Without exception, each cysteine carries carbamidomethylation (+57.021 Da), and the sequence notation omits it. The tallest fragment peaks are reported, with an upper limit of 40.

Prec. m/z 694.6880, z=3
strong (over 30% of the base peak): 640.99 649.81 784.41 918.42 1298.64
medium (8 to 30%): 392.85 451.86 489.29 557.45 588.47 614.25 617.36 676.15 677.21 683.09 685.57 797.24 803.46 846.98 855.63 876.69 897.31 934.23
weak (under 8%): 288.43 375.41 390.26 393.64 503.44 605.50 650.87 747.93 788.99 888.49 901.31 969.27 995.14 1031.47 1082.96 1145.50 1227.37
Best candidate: SQDTERPDLANAPVVVTGGR
ID confidence: 99%
Matched intensity: 67%
Backbone bonds with an ion: 9 of 19
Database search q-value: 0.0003
Protein: Electron transfer flavoprotein subunit alpha, mitochondrial (ETFA, Q75LJ3)
Residues: 228-247
Species: Oryza sativa
Precursor neutral mass: 2081.042 Da
Residues whose order the peaks leave open: S1-Q2, T4-A10, P13-V14, G18-R20
Matched peaks: 390.26 (y4), 489.29 (y5), 588.47 (y6), 784.41 (y8), 392.85 (y8(2+)), 855.63 (y9), 876.69 (y17(2+)), 934.23 (y18(2+)), 557.45 (b10(2+)), 1227.37 (b11), 614.25 (b11(2+)), 1298.64 (b12), 649.81 (b12(2+)), 747.93 (b14(2+)), 846.98 (b16(2+)), 897.31 (b17(2+)), 605.50 (b11-18(2+)), 640.99 (b12-18(2+)), 888.49 (b17-18(2+)), 617.36 (y18-18(3+) or y18-17(3+)), 797.24 (b15(2+) or b7-17)

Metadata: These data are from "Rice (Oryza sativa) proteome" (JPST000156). Organism of origin: Oryza sativa. Sample conditions: material: undifferentiated cultured cells; extract: tryptic digest; fraction: IEF fraction 1. The enzyme used for digestion was trypsin. The data come from LTQ Orbitrap. Fragment masses are of low resolution, good to about 0.5 m/z.